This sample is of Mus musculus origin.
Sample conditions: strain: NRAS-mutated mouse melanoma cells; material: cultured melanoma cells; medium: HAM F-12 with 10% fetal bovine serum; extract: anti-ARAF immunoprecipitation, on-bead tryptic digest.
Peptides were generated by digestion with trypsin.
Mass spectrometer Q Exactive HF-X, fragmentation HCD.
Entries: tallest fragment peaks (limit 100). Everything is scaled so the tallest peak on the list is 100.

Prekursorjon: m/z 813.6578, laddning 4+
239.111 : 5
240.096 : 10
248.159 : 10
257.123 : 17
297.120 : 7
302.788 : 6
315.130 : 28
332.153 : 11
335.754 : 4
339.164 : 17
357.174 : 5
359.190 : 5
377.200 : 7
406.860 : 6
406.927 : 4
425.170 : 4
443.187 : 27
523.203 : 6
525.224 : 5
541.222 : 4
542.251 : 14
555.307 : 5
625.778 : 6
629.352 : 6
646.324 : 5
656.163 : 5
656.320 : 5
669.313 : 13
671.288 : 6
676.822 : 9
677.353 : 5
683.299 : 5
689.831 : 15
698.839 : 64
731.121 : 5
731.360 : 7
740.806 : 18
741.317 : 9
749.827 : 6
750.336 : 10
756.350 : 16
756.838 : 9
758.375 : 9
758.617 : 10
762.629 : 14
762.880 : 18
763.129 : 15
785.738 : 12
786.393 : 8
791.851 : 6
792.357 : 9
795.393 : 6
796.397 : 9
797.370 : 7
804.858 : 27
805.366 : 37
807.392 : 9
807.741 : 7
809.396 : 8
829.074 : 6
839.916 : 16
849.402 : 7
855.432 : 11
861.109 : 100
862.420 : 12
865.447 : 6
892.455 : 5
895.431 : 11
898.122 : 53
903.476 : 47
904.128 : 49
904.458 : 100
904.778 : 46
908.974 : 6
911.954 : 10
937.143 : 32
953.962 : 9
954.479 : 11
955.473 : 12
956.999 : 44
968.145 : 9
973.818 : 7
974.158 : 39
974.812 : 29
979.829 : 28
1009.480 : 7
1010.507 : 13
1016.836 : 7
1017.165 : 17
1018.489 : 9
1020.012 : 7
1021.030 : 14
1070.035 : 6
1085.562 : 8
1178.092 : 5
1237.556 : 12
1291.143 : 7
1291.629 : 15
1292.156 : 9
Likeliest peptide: DAQQVEPEGQEKPSPAVVRSTDPETAKETK (0.90)
Matched intensity: 42%
Cleavages seen: 12 of 29
Protein: Protein PRRC2C (Prrc2c, Q3TLH4)
Organism: Mus musculus
Neutral mass: 3250.602 Da
Fragment assignments: {"y2": 248.159, "y3": 377.200, "y8": 903.476, "y9": 1018.489, "y18++": 956.999, "y19++": 1021.030, "y20++": 1085.562, "y22++": 1178.092, "y22+++": 785.738, "y24++": 1291.143, "y24+++": 861.109, "y25+++": 904.128, "y26+++": 937.143, "y27+++": 979.829, "b3": 315.130, "b4": 443.187, "b5": 542.251, "b6": 671.288, "y3-H2O": 359.190, "b3-H2O": 297.120, "b4-H2O": 425.170, "b5-NH3": 525.224, "b7-H2O": 750.336, "p-NH3++++": 809.396, "int QVE-H2O": 339.164, "int QVE": 357.174, "int PEGQE": 541.222, "int PETAKE": 656.320, "int PEGQEK": 669.313, "y25+++ 13C": 904.458}